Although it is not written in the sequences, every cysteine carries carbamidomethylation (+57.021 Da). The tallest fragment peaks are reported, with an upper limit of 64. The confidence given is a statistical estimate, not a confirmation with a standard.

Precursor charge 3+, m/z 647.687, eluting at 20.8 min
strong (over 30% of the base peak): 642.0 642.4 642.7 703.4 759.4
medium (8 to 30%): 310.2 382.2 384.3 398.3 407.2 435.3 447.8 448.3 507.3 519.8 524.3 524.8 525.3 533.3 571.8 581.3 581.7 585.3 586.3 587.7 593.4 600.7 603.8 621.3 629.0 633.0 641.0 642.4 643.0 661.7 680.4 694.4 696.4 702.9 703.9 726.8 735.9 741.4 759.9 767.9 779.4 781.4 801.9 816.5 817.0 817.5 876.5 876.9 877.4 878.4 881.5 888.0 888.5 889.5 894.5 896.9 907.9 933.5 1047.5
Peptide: NAREPKVVNGPEILNKY (99%)
Modified residues: none
Share of listed intensity explained: 29%
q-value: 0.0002
Protein: Vesicle-fusing ATPase (NSF, P46459)
Protein positions: 278-294
Taxon: Homo sapiens
Measured neutral mass: 1940.039 Da
Interpreted peaks: 310.2 [y2], 398.3 [b7++], 447.8 [b8++], 524.3 [y9++ or b10-H2O++], 533.3 [b10++], 642.0 [prec-H2O+++], 696.4 [b6], 702.9 [b13++], 735.9 [y13++], 759.4 [b14++], 779.4 [y6], 816.5 [b15++], 876.5 [y7], 894.5 [b8], 933.5 [y8], 1047.5 [y9]

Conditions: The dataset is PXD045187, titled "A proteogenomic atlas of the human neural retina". In terms of species, the sample is from Homo sapiens. The sample: material: neural retina; clinical group: healthy (no visual impairment). The protease used was chymotrypsin. Note that the instrument was timsTOF Pro 2. Expect fragment mass errors of up to 0.5 m/z.